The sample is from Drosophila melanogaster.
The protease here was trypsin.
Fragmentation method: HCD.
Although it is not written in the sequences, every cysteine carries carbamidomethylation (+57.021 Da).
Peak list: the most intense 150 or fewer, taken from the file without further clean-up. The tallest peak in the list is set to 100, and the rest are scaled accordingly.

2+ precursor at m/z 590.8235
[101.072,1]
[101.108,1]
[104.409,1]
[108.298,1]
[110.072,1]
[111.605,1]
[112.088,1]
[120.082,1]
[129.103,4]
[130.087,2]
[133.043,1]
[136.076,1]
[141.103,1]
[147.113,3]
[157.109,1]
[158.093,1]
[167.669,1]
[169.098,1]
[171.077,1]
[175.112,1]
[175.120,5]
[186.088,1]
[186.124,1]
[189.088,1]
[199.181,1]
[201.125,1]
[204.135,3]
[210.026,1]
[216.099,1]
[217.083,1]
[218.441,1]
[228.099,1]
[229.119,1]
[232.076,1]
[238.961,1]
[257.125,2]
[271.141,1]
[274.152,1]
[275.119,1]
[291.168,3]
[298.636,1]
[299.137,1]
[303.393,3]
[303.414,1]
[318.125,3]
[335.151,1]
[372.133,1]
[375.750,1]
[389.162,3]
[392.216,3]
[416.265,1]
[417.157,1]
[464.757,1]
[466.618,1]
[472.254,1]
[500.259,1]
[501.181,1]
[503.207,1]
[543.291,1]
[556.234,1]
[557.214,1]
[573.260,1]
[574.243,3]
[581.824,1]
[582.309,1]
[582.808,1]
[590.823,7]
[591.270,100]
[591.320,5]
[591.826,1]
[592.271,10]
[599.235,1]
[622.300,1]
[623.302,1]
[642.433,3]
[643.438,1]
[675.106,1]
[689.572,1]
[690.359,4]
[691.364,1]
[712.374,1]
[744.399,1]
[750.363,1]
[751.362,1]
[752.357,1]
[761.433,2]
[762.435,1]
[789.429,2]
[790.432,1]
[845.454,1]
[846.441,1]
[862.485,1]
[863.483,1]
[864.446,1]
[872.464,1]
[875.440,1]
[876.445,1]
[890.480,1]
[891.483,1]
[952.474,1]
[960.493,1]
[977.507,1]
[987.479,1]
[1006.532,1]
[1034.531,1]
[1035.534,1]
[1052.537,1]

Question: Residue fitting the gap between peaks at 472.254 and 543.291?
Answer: It works out to 71.037, which fits alanine (A) (residue mass 71.037).

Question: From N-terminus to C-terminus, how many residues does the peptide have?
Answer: Peptide length = 11 residues.

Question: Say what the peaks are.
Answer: 590.823 precursor++, 591.320 precursor++ isotope, 129.103 y1-H2O+, 690.359 b6+, 204.135 y2+, 291.168 y3+, 392.216 y4+, 147.113 y1+, 789.429 b7+, 761.433 a7+, 130.087 y1-NH3+, 890.480 b8+, 591.826 precursor++ 2nd isotope, 691.364 b6+ isotope, 1034.531 b10+, 790.432 b7+ isotope, 120.082 immonium F, 186.124 y2-H2O+, 543.291 b5+, 891.483 b8+ isotope, 977.507 b9+, 112.088 immonium R-NH3, 762.435 a7+ isotope, 872.464 b8-H2O+, 862.485 a8+, 582.309 precursor-NH3++, 582.808 precursor-NH3++ isotope, 472.254 b4+, 1035.534 b10+ isotope, 1006.532 y10-H2O+, 101.108 immonium K, 863.483 a8+ isotope

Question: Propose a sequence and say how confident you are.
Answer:
1) RVSEAFVTSGK (very strong)

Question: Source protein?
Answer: Glycerol-3-phosphate dehydrogenase [NAD(+)], cytoplasmic (Gpdh1, P13706), residues 273 to 283; the same sequence is also encoded elsewhere (other genes: 1).

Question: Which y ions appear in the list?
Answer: y1, y2, y3 and y4.

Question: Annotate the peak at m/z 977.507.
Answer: The m/z 977.507 peak is b9+, meaning the first 9 residues (RVSEAFVTS), charge 1+.